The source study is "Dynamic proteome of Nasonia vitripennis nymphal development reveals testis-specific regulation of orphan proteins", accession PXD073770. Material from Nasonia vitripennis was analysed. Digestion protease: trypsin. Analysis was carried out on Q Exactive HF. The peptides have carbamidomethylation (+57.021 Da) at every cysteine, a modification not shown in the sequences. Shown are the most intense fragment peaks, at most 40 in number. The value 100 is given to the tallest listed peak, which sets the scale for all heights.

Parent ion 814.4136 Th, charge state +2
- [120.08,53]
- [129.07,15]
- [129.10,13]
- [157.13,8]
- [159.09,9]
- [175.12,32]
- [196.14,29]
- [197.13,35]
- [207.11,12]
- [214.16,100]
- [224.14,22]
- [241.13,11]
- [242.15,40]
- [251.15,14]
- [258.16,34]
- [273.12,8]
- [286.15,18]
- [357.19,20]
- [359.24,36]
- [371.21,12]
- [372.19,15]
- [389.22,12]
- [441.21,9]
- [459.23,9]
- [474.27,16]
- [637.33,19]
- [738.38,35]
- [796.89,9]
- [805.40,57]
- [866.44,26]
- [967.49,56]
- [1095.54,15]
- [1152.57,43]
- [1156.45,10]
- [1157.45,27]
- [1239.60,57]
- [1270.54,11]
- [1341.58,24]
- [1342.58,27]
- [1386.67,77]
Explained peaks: 120.08 [immonium F] | 175.12 [y(1)] | 214.16 [a(2)] | 224.14 [b(2)-18] | 242.15 [b(2)] | 273.12 [SGQ internal] | 359.24 [y(3)] | 371.21 [b(3)-18] | 372.19 [b(3)-17] | 389.22 [b(3)] | 459.23 [b(4)-17] | 474.27 [y(4)] | 637.33 [y(5)] | 738.38 [y(6)] | 805.40 [precursor-18^2] | 866.44 [y(7)] | 967.49 [y(8)] | 1095.54 [y(9)] | 1152.57 [y(10)] | 1239.60 [y(11)] | 1386.67 [y(12)]
Plausible peptides:
- QIFSGQTQTYDAIR (90%)
PTMs: none
Chemical formula: C71H110N20O24
Mass error: +7.7 ppm
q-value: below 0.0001
Protein match: L-type lectin-like domain-containing protein (A0A7M7QLK1)
Observed mass: 1626.813 Da
Order not fixed by the main ion series: Q1-I2, A12-I13